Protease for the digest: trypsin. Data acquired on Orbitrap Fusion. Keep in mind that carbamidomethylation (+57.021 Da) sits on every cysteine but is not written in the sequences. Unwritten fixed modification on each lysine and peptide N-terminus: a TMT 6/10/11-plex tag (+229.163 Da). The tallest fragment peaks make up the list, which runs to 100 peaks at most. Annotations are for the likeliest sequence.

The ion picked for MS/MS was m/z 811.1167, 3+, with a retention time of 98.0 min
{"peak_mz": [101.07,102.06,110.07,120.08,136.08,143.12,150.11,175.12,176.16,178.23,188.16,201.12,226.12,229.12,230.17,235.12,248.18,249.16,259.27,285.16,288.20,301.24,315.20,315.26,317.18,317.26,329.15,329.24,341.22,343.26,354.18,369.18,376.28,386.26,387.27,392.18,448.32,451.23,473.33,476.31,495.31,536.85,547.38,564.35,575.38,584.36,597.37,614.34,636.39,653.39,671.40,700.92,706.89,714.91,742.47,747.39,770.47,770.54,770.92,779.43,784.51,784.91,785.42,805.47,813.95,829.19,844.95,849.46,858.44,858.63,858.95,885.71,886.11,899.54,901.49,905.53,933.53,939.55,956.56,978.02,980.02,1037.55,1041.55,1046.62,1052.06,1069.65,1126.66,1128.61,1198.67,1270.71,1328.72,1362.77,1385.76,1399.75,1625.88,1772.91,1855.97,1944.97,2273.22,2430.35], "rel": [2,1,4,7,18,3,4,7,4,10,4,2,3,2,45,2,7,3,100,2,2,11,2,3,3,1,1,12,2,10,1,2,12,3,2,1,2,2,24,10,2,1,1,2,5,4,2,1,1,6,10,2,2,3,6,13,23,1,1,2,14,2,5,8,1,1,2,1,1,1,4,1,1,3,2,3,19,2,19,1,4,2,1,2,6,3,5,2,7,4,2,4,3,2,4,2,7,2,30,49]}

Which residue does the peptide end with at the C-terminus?
Residue: arginine (R).

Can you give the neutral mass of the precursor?
Taking the proton mass 1.00728 off the m/z and then multiplying by 3 gives 2430.328 Da.

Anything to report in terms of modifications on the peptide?
No, there is none to report.

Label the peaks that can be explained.
imm Y (136.08), y1+ (175.12), intact tag (230.17), internal-IGN (285.16), y2+ (288.20), a1+ (315.26), internal-PSGS (329.15), b1+ (343.26), y3+ (387.27), internal-YID (392.18), b4+ (584.36), y5-NH3+ (597.37), b5-H2O+ (653.39), b5+ (671.40), a6+ (742.47), b6+ (770.47), y7+ (784.51), y8+ (899.54), a7+ (905.53), b7+ (933.53), y9-NH3+ (939.55), y9+ (956.56), b8+ (1046.62), y10+ (1069.65), y11+ (1126.66), y13+ (1270.71), y14+ (1385.76)

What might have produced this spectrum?
IPSGSVYIDGSGIGDIGNIVLR
How sure: firm, 99%

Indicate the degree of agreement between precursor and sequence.
Theory gives m/z 811.1180; the error is then -1.6 ppm.

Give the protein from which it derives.
Ribonuclease J1 (rnjA, Q45493), residues 435 to 456.

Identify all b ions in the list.
b1, b4, b5, b6, b7 and b8.

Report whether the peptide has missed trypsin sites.
No, none.